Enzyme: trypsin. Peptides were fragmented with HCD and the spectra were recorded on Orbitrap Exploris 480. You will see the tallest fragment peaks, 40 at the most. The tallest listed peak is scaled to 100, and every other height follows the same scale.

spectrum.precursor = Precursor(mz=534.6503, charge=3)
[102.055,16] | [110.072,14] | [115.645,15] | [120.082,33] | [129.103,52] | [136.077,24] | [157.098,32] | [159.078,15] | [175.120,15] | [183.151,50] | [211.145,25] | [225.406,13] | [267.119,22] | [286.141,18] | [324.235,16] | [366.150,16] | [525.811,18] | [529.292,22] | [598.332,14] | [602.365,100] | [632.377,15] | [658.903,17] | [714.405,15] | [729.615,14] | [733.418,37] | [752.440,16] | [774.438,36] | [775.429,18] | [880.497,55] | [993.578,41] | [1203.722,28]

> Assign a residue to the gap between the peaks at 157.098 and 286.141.
For a gap of 129.043, the match is glutamate (E), with residue mass 129.043.

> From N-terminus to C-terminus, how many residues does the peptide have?
Length: 14 residues.

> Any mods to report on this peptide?
Negative.

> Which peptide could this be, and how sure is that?
VGELPLLFTIRSEK - 99%

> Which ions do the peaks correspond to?
y10²⁺ at 602.365 | y7 at 880.497 | a2 at 129.103 | int. LP-CO at 183.151 | y8 at 993.578 | y6 at 733.418 | immonium F at 120.082 | b2 at 157.098 | y10 at 1203.722 | int. LP at 211.145 | b3 at 286.141 | y11²⁺ at 658.903 | immonium E at 102.055 | y5 at 632.377